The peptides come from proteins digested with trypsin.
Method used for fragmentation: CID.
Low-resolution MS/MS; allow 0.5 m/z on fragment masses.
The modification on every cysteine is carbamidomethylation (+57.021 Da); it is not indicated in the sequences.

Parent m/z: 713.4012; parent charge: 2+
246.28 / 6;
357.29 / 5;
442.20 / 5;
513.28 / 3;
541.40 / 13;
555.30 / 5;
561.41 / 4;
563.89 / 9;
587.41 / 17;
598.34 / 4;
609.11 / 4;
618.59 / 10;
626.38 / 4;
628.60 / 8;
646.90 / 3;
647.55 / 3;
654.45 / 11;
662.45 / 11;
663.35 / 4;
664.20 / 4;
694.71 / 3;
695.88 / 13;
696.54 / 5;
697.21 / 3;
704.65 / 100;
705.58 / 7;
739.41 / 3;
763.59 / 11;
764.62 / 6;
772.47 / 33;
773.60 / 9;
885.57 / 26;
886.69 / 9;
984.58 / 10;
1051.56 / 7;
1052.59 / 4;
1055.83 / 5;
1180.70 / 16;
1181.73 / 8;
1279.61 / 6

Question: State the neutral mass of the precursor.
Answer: The m/z less the proton mass (1.00728), all multiplied by 2, is 1424.788 Da.

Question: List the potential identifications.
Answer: VAEAAVIGKPDEVK
Estimated probability: 99%

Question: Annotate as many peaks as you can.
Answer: 246.28 [y2], 357.29 [y3-H2O], 442.20 [b5], 513.28 [a6], 541.40 [b6], 563.89 [y11 2+], 587.41 [y5], 626.38 [a7], 628.60 [y12 2+], 654.45 [b7], 704.65 [precursor-H2O 2+], 772.47 [y7], 773.60 [y7 isotope], 885.57 [y8], 886.69 [y8 isotope], 984.58 [y9], 1051.56 [b11], 1052.59 [b11 isotope], 1180.70 [b12], 1181.73 [b12 isotope], 1279.61 [b13]

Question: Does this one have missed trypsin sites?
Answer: The peptide contains none.

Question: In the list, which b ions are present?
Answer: b5, b6, b7, b11, b12 and b13.